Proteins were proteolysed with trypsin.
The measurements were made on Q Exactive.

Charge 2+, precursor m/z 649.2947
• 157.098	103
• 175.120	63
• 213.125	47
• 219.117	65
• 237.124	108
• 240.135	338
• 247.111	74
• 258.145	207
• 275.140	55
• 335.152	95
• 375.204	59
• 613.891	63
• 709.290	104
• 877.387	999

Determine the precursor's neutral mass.
The calculation (m/z − 1.00728) × 2 returns 1296.575 Da.

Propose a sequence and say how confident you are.
#1 GVTYPASSAEC[+57.0215]R, 99%

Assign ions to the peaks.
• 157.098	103 [b2]
• 175.120	63 [y1]
• 213.125	47 [unassigned]
• 219.117	65 [unassigned]
• 237.124	108 [unassigned]
• 240.135	338 [b3-H2O]
• 247.111	74 [unassigned]
• 258.145	207 [b3]
• 275.140	55 [unassigned]
• 335.152	95 [y2]
• 375.204	59 [unassigned]
• 613.891	63 [unassigned]
• 709.290	104 [y6]
• 877.387	999 [y8]

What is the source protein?
G-protein coupled receptors family 3 profile domain-containing protein (THAPSDRAFT_7830, B8C7M7, Thalassiosira pseudonana), residues 129 to 140.

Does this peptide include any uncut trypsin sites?
No site was missed.